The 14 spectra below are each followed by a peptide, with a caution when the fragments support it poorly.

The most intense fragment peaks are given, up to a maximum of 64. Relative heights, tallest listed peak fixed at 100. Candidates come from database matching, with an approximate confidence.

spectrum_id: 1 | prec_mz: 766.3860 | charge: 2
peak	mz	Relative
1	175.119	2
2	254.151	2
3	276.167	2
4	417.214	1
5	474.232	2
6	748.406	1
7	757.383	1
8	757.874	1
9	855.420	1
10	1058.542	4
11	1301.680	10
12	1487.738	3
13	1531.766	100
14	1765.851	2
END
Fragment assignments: {"175.119": "y1 +R", "1058.542": "y12", "1301.680": "y14 +SR", "474.232": "b4", "757.383": "precursor-H2O 2+", "757.874": "precursor-NH3 2+", "1531.766": "precursor"}
Match: TESRPLAGAGAGAMSR [0.60] / other [0.40]
Neutral mass: 1530.757 Da

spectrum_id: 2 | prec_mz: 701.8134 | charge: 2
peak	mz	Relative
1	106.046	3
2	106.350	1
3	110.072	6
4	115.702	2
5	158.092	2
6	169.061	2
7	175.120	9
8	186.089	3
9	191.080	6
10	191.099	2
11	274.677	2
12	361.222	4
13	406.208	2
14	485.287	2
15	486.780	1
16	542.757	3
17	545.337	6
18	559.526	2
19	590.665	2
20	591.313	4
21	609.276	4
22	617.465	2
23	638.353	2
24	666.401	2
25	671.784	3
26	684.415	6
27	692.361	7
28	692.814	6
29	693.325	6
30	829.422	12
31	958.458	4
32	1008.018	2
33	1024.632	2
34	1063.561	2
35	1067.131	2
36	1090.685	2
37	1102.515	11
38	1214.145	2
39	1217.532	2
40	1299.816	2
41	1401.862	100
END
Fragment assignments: {"175.120": "y1 +R", "361.222": "y3 +SV", "591.313": "y5 +TE", "692.361": "y6 +T", "829.422": "y7 +H", "958.458": "y8 +E", "1102.515": "y10 +GS", "609.276": "y11 2+ +D", "186.089": "b2 +AN", "406.208": "y7-H2O 2+", "542.757": "y10-H2O 2+", "169.061": "b2-NH3", "158.092": "a2", "692.814": "precursor-H2O 2+", "110.072": "imm. H"}
Match: ANDGSEHTTESVR [0.99]
Neutral mass: 1401.612 Da

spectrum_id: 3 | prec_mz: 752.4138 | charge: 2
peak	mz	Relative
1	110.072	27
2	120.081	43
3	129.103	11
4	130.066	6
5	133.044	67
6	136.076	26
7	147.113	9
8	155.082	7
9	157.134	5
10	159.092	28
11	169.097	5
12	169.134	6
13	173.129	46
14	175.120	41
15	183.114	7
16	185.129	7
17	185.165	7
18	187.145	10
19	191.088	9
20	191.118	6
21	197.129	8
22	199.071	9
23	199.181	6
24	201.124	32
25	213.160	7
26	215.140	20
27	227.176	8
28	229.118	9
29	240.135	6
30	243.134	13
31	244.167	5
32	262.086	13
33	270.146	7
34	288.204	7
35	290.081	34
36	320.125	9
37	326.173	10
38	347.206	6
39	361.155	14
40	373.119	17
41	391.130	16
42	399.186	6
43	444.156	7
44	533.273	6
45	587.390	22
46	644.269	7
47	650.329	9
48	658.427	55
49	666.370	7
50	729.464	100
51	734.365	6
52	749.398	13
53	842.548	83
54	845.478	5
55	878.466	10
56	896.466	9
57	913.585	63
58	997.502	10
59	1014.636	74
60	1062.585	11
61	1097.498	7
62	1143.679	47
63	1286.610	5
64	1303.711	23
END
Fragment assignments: {"175.120": "y1 +R", "288.204": "y2 +L", "587.390": "y5 +SLV", "658.427": "y6 +A", "729.464": "y7 +A", "842.548": "y8 +L", "913.585": "y9 +A", "1014.636": "y10 +T", "1143.679": "y11 +E", "1303.711": "y12 +C(cam)", "201.124": "b2 +SL", "361.155": "b3 +C(cam)", "183.114": "b2-H2O", "644.269": "b6-H2O", "173.129": "a2", "157.134": "internal AL-CO", "185.129": "internal AL", "185.165": "internal LV-CO", "213.160": "internal LV", "262.086": "internal C(cam)E-CO", "290.081": "internal C(cam)E", "373.119": "internal C(cam)ET-H2O", "391.130": "internal C(cam)ET", "133.044": "imm. C(cam)"}
Match: SLC(cam)ETALAASLVLR [0.99]
Neutral mass: 1502.813 Da

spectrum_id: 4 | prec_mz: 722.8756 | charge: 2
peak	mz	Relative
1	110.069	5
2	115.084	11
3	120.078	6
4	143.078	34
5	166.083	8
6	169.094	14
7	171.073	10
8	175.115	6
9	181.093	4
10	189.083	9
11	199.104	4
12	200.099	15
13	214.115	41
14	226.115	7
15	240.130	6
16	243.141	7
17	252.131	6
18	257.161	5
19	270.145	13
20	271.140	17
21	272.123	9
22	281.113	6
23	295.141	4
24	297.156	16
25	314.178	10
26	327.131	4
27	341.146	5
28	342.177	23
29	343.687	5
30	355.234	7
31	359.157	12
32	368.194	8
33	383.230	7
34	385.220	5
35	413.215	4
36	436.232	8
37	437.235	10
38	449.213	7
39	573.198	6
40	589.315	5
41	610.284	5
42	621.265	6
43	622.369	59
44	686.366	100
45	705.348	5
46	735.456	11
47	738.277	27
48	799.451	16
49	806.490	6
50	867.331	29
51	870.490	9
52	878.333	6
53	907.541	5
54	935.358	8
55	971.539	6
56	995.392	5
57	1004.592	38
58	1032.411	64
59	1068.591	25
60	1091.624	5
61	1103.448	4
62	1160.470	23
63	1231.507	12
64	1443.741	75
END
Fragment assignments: {"589.315": "y5", "686.366": "y6 +P", "799.451": "y7 +L", "870.490": "y8 +A", "971.539": "y9 +T", "1068.591": "y10 +P", "622.369": "y6-CH4SO", "735.456": "y7-CH4SO", "806.490": "y8-CH4SO", "907.541": "y9-CH4SO", "1004.592": "y10-CH4SO", "1091.624": "y11-CH4SO", "272.123": "b3-H2O", "359.157": "b4-H2O"}
Match: TSTSPTALPPAVM(ox)R [0.90]
Neutral mass: 1443.737 Da

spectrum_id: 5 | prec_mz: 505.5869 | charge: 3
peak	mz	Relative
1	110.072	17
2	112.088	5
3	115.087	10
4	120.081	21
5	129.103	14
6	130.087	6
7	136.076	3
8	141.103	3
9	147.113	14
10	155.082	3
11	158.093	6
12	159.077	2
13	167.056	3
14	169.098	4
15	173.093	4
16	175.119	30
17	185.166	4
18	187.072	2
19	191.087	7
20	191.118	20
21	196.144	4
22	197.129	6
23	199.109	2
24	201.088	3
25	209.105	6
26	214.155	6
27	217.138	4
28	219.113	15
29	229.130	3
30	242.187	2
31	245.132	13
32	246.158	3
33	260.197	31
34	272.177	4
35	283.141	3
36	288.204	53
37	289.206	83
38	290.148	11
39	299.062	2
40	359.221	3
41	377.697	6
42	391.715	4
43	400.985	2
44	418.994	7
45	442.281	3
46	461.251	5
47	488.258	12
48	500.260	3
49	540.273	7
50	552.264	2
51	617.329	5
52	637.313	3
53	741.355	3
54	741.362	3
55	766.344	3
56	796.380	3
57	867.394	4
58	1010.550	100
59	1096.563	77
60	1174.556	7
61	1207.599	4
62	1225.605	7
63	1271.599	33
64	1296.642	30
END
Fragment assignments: {"175.119": "y1 +R", "500.260": "y9 2+", "1096.563": "y10 +P", "1225.605": "y11 +E", "1296.642": "y12 +A", "219.113": "b2 +AF", "290.148": "b3 +A", "158.093": "y1-NH3", "540.273": "y10-NH3 2+", "1207.599": "y11-H2O", "191.118": "a2", "283.141": "internal PGQ", "112.088": "imm. R-NH3", "120.081": "imm. F"}
Match: AFAEPGQNSARPNR [0.90]
Neutral mass: 1513.739 Da

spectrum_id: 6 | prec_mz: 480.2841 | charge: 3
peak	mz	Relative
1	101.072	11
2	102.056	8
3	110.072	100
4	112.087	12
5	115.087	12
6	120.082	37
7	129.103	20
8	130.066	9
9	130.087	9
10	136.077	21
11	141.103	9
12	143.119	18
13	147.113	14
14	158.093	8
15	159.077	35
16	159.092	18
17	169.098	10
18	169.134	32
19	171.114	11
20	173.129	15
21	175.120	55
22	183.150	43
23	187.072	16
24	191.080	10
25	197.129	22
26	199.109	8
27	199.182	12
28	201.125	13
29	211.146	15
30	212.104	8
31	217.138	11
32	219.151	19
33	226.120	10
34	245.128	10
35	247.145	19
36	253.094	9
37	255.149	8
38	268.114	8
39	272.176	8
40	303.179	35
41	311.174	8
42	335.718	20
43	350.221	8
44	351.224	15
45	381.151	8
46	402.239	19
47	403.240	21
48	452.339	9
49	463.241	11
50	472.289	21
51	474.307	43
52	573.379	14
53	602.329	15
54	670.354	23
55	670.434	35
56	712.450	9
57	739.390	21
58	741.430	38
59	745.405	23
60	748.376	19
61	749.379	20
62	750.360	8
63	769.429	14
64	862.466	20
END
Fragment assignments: {"175.120": "y1 +R", "474.307": "y4 +SLV", "573.379": "y5 +V", "670.434": "y6 +P", "335.718": "y6 2+", "670.354": "b6", "769.429": "b7 +V", "158.093": "y1-NH3", "120.082": "b2-NH3 2+", "741.430": "a7", "102.056": "imm. E", "112.087": "imm. R-NH3"}
Match: RVEIDGVPVSLVR [0.90]
Neutral mass: 1437.830 Da

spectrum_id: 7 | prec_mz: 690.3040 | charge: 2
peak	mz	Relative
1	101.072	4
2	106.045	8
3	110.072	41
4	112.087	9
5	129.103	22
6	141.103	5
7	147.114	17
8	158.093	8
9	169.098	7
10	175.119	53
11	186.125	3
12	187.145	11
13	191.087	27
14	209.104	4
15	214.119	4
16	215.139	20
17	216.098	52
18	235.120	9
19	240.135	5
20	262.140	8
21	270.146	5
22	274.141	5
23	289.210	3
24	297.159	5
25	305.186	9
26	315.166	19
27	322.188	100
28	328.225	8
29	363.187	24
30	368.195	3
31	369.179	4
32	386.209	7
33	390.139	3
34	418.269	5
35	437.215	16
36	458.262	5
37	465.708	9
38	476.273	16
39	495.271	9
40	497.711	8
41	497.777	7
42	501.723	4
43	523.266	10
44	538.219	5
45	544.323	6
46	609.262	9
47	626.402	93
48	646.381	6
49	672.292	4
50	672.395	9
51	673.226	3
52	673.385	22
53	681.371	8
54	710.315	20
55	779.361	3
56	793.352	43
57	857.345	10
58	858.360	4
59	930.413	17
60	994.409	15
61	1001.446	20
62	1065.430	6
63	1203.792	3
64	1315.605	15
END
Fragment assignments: {"175.119": "y1 +R", "322.188": "y2 +F", "437.215": "y3 +D", "609.262": "y5 +GD", "710.315": "y6 +T", "857.345": "y7 +M(ox)", "994.409": "y8 +H", "497.711": "y8 2+", "1065.430": "y9 +A", "216.098": "b2 +TN", "315.166": "b3 +V", "386.209": "b4 +A", "523.266": "b5 +H", "158.093": "y1-NH3", "793.352": "y7-CH4SO", "930.413": "y8-CH4SO", "465.708": "y8-CH4SO 2+", "1001.446": "y9-CH4SO", "297.159": "b3-H2O", "368.195": "b4-H2O", "369.179": "b4-NH3", "495.271": "a5", "186.125": "internal NV-CO", "209.104": "internal AH", "214.119": "internal NV", "110.072": "imm. H", "112.087": "imm. R-NH3"}
Match: TNVAHM(ox)TGDDFR [0.99]
Neutral mass: 1378.593 Da

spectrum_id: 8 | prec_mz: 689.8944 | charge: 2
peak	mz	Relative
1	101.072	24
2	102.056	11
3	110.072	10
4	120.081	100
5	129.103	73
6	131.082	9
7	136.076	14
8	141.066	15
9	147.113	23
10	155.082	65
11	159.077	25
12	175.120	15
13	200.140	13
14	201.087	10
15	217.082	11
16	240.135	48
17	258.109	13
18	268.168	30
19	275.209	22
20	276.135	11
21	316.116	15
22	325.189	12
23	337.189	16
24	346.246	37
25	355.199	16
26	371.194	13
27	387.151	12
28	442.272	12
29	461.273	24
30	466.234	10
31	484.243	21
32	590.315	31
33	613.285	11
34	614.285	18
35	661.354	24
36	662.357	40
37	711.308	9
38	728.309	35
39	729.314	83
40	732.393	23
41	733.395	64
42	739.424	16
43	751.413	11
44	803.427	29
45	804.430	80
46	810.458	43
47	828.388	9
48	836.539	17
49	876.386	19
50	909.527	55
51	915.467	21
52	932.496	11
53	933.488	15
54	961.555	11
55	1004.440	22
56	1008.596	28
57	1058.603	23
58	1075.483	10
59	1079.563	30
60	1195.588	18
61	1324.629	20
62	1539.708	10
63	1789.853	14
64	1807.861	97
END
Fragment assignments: {"175.120": "y1 +R", "739.424": "y7", "810.458": "y8 +A", "909.527": "y9 +V", "1008.596": "y10 +V", "201.087": "b2 +EA", "258.109": "b3 +G", "371.194": "b4 +L", "961.555": "b10", "102.056": "a1", "110.072": "imm. H"}
Match: EAGLVVAAIHAATR [0.90]
Neutral mass: 1377.774 Da

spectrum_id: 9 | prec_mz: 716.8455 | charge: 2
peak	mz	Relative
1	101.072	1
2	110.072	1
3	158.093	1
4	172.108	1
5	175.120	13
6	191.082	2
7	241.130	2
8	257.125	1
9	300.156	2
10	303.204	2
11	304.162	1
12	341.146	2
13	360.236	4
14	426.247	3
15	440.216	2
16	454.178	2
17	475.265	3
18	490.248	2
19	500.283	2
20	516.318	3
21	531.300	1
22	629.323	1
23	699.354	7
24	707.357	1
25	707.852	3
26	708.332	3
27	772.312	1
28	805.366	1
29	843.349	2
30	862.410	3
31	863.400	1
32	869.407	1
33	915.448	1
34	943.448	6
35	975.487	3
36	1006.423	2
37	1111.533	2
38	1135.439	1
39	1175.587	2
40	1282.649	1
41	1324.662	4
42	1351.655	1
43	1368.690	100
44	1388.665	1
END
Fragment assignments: {"175.120": "y1 +R", "490.248": "y4 +PM(ox)A", "500.283": "b4", "629.323": "b5 +E", "943.448": "b8 +GQE", "158.093": "y1-NH3", "426.247": "y4-CH4SO", "869.407": "y8-CH4SO", "1111.533": "y10-CH4SO", "241.130": "b2-NH3", "915.448": "a8", "707.852": "precursor-H2O 2+", "708.332": "precursor-NH3 2+", "101.072": "imm. Q"}
Match: TRLEEGQEPM(ox)AR [0.90]
Neutral mass: 1431.676 Da

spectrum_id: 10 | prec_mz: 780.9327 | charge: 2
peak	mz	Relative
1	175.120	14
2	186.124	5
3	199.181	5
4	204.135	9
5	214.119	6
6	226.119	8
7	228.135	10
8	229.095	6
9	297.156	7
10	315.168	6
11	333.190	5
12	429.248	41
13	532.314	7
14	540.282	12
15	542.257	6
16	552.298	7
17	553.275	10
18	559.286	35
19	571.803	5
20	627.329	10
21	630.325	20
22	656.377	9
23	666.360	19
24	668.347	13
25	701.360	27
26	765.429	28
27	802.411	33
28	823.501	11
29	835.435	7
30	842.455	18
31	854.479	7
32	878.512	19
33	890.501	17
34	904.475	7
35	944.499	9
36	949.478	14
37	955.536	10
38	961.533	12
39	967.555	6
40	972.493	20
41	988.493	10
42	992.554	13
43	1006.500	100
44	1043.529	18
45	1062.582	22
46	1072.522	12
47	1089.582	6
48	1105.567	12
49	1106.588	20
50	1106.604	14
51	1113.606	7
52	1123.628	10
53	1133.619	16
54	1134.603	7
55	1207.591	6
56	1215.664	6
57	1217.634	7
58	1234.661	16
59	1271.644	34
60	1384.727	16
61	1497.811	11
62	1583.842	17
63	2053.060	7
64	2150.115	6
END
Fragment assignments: {"204.135": "y2 +GK", "532.314": "y5 +NTL", "890.501": "y9", "961.533": "y10 +A", "1062.582": "y11 +T", "1133.619": "y12 +A", "228.135": "b3 +GVA", "315.168": "b4 +S", "186.124": "y2-H2O", "944.499": "y10-NH3", "297.156": "b4-H2O"}
Match: GVASLATASATVNTLGK [0.90]
Neutral mass: 1559.851 Da

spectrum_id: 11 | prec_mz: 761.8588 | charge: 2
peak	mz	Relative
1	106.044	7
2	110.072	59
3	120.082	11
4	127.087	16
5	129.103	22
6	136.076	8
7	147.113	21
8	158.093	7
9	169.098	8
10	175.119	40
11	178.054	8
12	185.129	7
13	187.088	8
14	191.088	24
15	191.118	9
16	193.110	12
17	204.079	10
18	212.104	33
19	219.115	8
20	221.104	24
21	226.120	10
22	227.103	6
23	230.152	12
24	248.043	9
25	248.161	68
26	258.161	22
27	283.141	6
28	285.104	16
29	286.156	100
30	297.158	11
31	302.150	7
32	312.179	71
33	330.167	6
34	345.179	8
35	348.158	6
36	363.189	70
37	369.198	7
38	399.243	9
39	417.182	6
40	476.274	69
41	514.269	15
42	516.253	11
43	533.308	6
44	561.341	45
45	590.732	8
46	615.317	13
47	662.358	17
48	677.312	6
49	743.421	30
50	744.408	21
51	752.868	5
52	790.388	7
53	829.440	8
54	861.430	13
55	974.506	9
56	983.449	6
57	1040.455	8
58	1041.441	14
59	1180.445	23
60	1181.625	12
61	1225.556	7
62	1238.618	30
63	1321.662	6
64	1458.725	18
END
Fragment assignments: {"175.119": "y1 +R", "312.179": "y2 +H", "677.312": "y5 +SYD", "790.388": "y6 +L", "861.430": "y7 +A", "974.506": "y8 +L", "1238.618": "y10 +TY", "285.104": "b2 +HM(ox)", "158.093": "y1-NH3", "1321.662": "y11-CH4SO", "221.104": "b2-CH4SO", "752.868": "precursor-H2O 2+", "110.072": "imm. H", "136.076": "imm. Y"}
Match: HM(ox)TYLALSYDHR [0.99]
Neutral mass: 1521.703 Da

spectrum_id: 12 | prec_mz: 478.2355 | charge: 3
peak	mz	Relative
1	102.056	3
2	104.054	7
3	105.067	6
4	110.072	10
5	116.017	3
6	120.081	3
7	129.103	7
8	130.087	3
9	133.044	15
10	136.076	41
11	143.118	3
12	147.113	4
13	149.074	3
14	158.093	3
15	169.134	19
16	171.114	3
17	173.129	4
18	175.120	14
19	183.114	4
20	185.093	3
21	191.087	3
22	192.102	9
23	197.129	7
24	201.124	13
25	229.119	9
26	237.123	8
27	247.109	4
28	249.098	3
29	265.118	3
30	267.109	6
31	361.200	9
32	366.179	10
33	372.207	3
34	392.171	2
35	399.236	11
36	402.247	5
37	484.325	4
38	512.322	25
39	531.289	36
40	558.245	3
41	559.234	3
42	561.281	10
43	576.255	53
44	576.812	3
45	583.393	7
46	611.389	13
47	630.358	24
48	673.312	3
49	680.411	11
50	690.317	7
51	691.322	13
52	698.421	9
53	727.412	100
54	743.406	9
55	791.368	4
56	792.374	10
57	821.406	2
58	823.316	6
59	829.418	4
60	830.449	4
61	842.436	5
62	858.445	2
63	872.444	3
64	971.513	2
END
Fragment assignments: {"175.120": "y1 +R", "743.406": "y6", "372.207": "y6 2+", "872.444": "y7 +E", "971.513": "y8 +V", "158.093": "y1-NH3", "102.056": "imm. E", "104.054": "imm. M", "133.044": "imm. C(cam)"}
Match: MC(cam)AVVEPDKVER [0.90]
Neutral mass: 1431.685 Da

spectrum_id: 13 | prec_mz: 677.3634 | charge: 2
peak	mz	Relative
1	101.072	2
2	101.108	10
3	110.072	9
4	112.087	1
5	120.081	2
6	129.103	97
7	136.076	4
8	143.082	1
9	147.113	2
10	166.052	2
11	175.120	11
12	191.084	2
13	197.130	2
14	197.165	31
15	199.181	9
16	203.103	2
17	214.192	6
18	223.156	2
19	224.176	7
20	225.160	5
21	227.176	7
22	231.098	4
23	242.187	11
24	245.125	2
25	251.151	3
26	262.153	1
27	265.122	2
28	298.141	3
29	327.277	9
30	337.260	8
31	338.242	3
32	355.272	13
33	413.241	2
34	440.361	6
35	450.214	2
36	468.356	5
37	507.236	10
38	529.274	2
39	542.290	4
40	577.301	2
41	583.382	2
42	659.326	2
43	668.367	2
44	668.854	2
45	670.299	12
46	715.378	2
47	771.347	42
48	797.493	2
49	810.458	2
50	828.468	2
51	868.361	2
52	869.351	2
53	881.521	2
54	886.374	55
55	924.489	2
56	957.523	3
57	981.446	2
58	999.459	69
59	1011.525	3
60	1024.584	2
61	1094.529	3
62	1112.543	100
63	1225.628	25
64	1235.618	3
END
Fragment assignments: {"175.120": "y1 +R", "262.153": "y2 +S", "450.214": "y4 +GM", "507.236": "y5 +G", "670.299": "y6 +Y", "771.347": "y7 +T", "886.374": "y8 +D", "999.459": "y9 +I", "1112.543": "y10 +I", "1225.628": "y11 +I", "242.187": "b2 +KI", "355.272": "b3 +I", "468.356": "b4 +I", "583.382": "b5 +D", "245.125": "y2-NH3", "868.361": "y8-H2O", "869.351": "y8-NH3", "981.446": "y9-H2O", "1094.529": "y10-H2O", "224.176": "b2-H2O", "225.160": "b2-NH3", "337.260": "b3-H2O", "338.242": "b3-NH3", "101.108": "a1", "214.192": "a2", "327.277": "a3", "440.361": "a4", "668.854": "precursor-NH3 2+", "199.181": "internal II-CO", "227.176": "internal II", "112.087": "imm. R-NH3", "136.076": "imm. Y"}
Match: KIIIDTYGGMSR [0.99]
Neutral mass: 1352.712 Da

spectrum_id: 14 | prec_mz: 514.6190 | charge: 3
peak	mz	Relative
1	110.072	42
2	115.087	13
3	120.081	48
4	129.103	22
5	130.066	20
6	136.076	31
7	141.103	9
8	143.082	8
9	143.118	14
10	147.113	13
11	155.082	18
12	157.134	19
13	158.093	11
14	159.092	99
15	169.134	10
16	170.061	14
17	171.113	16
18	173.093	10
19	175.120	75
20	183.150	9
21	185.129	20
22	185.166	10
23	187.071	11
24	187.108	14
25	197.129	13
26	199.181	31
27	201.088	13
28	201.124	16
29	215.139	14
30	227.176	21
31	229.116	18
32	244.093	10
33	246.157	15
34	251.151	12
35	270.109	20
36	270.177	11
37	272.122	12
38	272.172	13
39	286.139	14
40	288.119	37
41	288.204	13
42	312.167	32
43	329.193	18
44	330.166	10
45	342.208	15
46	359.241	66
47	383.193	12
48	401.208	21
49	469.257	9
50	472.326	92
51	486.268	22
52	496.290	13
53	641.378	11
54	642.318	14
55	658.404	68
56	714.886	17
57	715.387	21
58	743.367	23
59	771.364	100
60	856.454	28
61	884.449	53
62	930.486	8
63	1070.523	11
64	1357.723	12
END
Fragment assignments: {"175.120": "y1 +R", "246.157": "y2 +A", "359.241": "y3 +L", "472.326": "y4 +L", "658.404": "y5 +W", "1357.723": "y11", "714.886": "y12 2+ +A", "185.129": "b2 +LA", "642.318": "b6", "771.364": "b7 +E", "884.449": "b8 +L", "1070.523": "b9 +W", "158.093": "y1-NH3", "641.378": "y5-NH3", "157.134": "a2", "743.367": "a7", "856.454": "a8", "187.071": "internal AD", "199.181": "internal LL-CO", "227.176": "internal LL", "159.092": "imm. W", "715.387": "y12 2+ iso1"}
Match: LADRGEELWLLAR [0.99]
Neutral mass: 1540.835 Da

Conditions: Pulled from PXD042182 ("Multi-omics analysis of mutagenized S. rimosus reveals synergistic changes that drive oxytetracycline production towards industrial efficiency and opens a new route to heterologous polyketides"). Organism of origin: Streptomyces rimosus subsp. rimosus. Multi-omics comparison of wild-type Streptomyces rimosus with a classical-mutagenesis oxytetracycline hyperproducer, and a derivative in which the oxytetracycline cluster was deleted, grown in mannitol minimal medium. Label-free proteomes were taken during the oxytetracycline production phase (24 h) in biological triplicates. The runs here are MaxQuant peak-list partitions that each contain spectra from all samples. Enzyme used for proteolysis: trypsin. Measurements were performed with Q Exactive HF as the instrument. Where isotope peaks gave a fragment's charge, it was converted to its singly charged m/z.